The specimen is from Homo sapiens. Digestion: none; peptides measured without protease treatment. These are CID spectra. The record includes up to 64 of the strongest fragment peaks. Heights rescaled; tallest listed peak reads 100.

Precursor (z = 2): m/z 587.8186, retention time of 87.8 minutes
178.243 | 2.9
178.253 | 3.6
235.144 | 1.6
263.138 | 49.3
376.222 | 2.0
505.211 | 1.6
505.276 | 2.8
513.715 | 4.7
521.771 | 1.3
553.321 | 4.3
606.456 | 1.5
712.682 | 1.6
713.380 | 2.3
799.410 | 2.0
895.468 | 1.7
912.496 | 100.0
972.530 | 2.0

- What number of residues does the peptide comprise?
  Residue count: 9.

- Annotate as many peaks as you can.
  [(376.222, "y(3)"), (263.138, "b(2)"), (799.410, "b(6)"), (912.496, "b(7)"), (505.276, "b(8)++"), (895.468, "b(7)-NH3"), (235.144, "a(2)")]

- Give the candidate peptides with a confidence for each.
  - VYFKNFIPF | almost certain

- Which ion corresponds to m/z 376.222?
  The peak at m/z 376.222 belongs to y(3), i.e. the last 3 residues (IPF), charge 1+.